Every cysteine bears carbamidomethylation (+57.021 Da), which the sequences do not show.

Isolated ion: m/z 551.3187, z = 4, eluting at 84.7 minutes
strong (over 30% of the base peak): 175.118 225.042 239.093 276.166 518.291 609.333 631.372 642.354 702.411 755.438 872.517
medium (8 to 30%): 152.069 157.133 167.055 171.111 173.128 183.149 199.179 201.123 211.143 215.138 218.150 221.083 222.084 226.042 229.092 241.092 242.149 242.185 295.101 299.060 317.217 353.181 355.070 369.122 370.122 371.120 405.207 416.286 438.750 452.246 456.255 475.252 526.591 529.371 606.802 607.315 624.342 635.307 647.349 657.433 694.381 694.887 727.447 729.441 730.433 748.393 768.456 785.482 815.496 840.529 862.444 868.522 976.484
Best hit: LKPSHLEALNNLGLALLETR, near certain, 99%
Modified residues: none
Error: -3.4 ppm
Backbone bonds with an ion: 11 of 19
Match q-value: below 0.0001
Residues whose order the peaks leave open: L1-K2, P3-A8, L9-N11
Annotation:
* 702.41 = y6
* 631.37 = y5
* 175.12 = y1
* 518.29 = y4
* 276.17 = y2
* 872.52 = y8
* 609.33 = b11 2+
* 405.21 = y3
* 242.19 = b2
* 694.89 = b13 2+ iso1
* 242.15 = int(GLA)
* 815.50 = y7
* 694.38 = b13 2+
* 438.75 = b8 2+
Likely also present: ARLDVSLLQQLVVAK/3 at m/z 551.67, with y2 218.15, y3 317.22, y4 416.29, b4 456.26, y5 529.37, b6 642.35, b7 755.44, y7 785.48, b8 868.52

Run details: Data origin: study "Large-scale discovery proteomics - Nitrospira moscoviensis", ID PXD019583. The specimen is from Nitrospira moscoviensis. Sample details: run type: fraction series; strain: M-1; genome: NZ_CP011801.1; material: cells; medium: NOB mineral salts medium with nitrite; setting: membrane bioreactor, steady state; extract: soluble protein fraction, high pH reversed-phase fractionated; fraction: high pH fraction 8. Digestion of the proteins employed trypsin. Acquired on Q Exactive.